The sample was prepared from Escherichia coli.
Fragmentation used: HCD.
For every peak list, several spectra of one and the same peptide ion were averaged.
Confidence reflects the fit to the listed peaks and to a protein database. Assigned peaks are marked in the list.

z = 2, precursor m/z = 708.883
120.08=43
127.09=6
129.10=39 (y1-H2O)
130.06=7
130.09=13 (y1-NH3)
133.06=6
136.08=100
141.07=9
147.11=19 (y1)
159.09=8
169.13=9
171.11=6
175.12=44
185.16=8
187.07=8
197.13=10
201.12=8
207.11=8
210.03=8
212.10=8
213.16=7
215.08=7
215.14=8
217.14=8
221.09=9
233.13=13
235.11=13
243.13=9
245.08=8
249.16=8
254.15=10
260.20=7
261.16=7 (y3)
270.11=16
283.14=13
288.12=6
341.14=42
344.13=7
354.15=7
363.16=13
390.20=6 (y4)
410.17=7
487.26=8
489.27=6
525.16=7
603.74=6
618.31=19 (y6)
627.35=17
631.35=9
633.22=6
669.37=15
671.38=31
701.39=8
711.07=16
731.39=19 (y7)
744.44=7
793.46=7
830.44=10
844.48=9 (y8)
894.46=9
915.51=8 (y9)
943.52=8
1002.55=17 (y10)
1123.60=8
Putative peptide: ATEISALIVEEGGK (very likely)
PTMs: none
Chemical formula: C61H105N15O23
Share of listed intensity explained: 18%
Cleavages seen: 8 of 13
Residues whose order the peaks leave open: A1-I4, V9-E10